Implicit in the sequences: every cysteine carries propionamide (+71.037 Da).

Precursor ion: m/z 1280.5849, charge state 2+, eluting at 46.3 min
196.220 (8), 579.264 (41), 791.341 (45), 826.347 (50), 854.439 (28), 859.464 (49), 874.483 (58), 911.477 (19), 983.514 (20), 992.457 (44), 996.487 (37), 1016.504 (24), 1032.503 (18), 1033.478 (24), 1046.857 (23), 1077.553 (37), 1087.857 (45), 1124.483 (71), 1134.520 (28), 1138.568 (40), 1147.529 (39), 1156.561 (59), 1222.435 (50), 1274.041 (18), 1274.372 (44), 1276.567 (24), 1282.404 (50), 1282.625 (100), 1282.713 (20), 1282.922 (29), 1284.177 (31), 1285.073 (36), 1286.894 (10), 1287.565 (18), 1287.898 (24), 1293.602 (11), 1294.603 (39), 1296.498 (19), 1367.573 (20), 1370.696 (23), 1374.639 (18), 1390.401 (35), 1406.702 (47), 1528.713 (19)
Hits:
  CFEKNEAIQAAHDAVAQEGQCR, probability 0.60
Neutral mass: 2559.155 Da
Peak annotations: 579.264 b(4), 791.341 y(6), 1032.503 y(9), 1033.478 b(19)-18^2+, 1134.520 b(9), 1147.529 y(10), 1528.713 b(13)

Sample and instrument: This sample is of Homo sapiens origin. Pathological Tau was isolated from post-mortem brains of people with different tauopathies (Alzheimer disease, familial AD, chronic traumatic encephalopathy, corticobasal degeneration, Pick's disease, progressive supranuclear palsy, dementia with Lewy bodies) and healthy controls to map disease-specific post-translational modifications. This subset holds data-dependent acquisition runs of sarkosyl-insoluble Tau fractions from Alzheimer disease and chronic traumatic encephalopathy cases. Protease: trypsin. Acquisition instrument: timsTOF Pro.